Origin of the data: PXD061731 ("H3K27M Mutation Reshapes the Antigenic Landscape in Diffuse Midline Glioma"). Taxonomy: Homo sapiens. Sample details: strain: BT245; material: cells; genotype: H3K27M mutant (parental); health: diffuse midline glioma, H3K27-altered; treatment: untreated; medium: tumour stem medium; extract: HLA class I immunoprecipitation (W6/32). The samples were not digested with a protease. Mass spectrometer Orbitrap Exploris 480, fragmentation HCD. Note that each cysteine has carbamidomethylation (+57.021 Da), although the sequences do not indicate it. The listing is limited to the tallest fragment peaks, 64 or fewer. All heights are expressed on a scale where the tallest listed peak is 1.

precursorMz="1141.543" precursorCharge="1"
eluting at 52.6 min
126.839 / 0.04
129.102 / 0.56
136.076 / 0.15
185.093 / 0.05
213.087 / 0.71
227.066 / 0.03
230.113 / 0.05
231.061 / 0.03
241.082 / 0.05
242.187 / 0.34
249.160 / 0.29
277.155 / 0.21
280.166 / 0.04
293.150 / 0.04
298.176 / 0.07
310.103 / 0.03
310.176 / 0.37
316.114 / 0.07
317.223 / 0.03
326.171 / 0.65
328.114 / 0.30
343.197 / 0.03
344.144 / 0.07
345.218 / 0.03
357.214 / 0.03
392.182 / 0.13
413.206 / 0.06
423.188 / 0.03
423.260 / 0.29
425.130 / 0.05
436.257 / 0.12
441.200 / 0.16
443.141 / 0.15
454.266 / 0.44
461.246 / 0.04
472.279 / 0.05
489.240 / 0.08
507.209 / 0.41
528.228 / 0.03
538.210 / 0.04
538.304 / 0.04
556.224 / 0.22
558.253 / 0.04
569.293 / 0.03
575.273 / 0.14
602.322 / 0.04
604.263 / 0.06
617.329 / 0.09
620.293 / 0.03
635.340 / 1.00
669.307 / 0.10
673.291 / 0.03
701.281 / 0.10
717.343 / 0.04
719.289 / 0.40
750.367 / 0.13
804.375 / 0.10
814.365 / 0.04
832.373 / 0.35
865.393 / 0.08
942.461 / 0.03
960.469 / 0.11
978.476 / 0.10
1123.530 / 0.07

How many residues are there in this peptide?
9 residues long.

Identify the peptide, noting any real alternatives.
YLDDPDLKY (99%)

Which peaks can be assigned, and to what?
  310.176 y2
  423.260 y3
  635.340 y5
  750.367 y6
  865.393 y7
  978.476 y8
  277.155 b2
  392.182 b3
  507.209 b4
  604.263 b5
  719.289 b6
  832.373 b7
  960.469 b8
  617.329 y5-H2O
  701.281 b6-H2O
  814.365 b7-H2O
  942.461 b8-H2O
  249.160 a2
  804.375 a7
  1123.530 p-H2O
  185.093 internal DP-CO
  213.087 internal DP
  231.061 internal DD
  242.187 internal LK
  326.171 internal PDL
  328.114 internal DDP
  344.144 internal LDD
  357.214 internal DLK
  441.200 internal LDDP
  443.141 internal DDPD
  454.266 internal PDLK
  136.076 imm(Y)

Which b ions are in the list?
b2, b3, b4, b5, b6, b7 and b8.